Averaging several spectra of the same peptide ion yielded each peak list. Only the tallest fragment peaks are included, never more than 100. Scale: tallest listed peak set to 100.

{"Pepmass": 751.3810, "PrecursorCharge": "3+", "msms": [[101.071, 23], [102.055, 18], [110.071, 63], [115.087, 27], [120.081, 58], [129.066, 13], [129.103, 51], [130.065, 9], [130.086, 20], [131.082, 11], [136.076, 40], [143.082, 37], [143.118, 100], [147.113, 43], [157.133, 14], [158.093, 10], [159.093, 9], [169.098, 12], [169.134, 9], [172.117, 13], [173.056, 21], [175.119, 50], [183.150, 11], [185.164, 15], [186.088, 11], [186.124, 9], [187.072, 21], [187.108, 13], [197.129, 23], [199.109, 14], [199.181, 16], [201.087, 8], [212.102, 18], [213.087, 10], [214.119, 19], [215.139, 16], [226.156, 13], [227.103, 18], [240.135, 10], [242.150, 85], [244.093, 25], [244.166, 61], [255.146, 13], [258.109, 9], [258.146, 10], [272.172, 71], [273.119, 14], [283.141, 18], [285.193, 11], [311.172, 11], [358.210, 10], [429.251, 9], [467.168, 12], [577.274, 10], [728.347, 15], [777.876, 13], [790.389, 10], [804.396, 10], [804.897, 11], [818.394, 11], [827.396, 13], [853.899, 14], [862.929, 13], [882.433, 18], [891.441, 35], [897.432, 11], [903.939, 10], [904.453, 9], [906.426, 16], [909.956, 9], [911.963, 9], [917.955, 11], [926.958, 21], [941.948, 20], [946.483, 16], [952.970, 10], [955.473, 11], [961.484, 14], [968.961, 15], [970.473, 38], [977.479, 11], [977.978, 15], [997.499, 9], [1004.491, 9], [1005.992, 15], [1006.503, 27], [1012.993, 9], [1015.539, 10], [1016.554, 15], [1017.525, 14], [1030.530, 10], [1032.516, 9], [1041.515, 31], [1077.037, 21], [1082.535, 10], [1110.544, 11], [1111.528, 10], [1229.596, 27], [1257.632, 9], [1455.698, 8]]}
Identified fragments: 101.07 is immonium Q, 129.10 is y1-H2O, 130.09 is y1-NH3, 143.12 is a2, 147.11 is y1, 186.09 is internal AGG, 214.12 is internal AAA, 240.14 is internal GSL-H2O, 242.15 is b3, 258.15 is internal GSL, 273.12 is internal SAGG, 728.35 is y14++, 777.88 is y15++, 862.93 is y17++, 882.43 is y18-H2O++, 891.44 is y18++, 917.96 is y19-H2O++, 926.96 is y19++, 961.48 is y20-H2O++, 970.47 is y20++, 997.50 is y21-NH3++, 1005.99 is y21++, 1006.50 is y21++ isotope, 1032.52 is y22-H2O++, 1041.52 is y22++, 1077.04 is y23++, 1111.53 is y10, 1455.70 is y14
Proposed peptide: VAAASAGGIVGSLSQSQLGNLGEK with a potassium ion in place of a proton (+37.956 Da) (unlocalised) (highly likely)
Protein match: Metalloprotease LoiP (loiP, P25894)
Taxon: Escherichia coli

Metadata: Taxonomy: Escherichia coli. The peptide ions were fragmented by HCD.